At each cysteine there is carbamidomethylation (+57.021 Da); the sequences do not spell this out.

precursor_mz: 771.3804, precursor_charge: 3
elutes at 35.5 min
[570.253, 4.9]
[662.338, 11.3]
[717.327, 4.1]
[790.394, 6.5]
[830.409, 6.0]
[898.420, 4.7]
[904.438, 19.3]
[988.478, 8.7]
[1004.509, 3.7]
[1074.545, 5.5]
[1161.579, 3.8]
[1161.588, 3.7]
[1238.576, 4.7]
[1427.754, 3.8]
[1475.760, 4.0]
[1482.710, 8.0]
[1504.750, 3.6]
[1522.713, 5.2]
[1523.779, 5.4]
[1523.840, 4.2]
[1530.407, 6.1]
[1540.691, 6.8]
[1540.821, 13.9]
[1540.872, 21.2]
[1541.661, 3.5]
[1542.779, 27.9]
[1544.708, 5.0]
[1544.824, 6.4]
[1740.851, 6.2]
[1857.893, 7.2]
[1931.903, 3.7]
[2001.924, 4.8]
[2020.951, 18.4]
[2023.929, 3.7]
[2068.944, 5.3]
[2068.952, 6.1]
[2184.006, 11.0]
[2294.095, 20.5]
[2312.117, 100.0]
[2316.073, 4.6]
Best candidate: KYYDFLSAYSAVNQGHSHPK 99%
Formula: C106H150N28O31
Monoisotopic mass: 2311.1022 Da
Precursor mass error: +7.4 ppm
Backbone bonds with an ion: 14 of 19
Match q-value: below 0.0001
Observed mass: 2311.119 Da
Matched peaks:
[570.253, 4.9] b4
[662.338, 11.3] y6
[717.327, 4.1] b5
[790.394, 6.5] y7
[830.409, 6.0] b6
[898.420, 4.7] unassigned
[904.438, 19.3] y8
[988.478, 8.7] b8
[1004.509, 3.7] unassigned
[1074.545, 5.5] y10
[1161.579, 3.8] y11
[1161.588, 3.7] unassigned
[1238.576, 4.7] b10
[1427.754, 3.8] unassigned
[1475.760, 4.0] unassigned
[1482.710, 8.0] y14
[1504.750, 3.6] unassigned
[1522.713, 5.2] b13
[1523.779, 5.4] unassigned
[1523.840, 4.2] unassigned
[1530.407, 6.1] unassigned
[1540.691, 6.8] unassigned
[1540.821, 13.9] unassigned
[1540.872, 21.2] unassigned
[1541.661, 3.5] unassigned
[1542.779, 27.9] unassigned
[1544.708, 5.0] unassigned
[1544.824, 6.4] unassigned
[1740.851, 6.2] unassigned
[1857.893, 7.2] y17
[1931.903, 3.7] b17
[2001.924, 4.8] unassigned
[2020.951, 18.4] y18
[2023.929, 3.7] unassigned
[2068.944, 5.3] unassigned
[2068.952, 6.1] b18
[2184.006, 11.0] y19
[2294.095, 20.5] unassigned
[2312.117, 100.0] precursor
[2316.073, 4.6] unassigned

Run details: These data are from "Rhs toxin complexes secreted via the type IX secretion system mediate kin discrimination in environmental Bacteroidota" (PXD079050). Sample source (organism): Chryseobacterium nematophagum. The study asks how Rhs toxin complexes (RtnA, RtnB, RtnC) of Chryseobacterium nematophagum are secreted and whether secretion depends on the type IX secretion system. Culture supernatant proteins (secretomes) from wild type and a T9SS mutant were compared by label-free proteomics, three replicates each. Recorded for this sample: material: culture supernatant (secreted proteins); time: overnight culture; extract: TCA precipitation. Digestion protease: trypsin. The data come from timsTOF HT.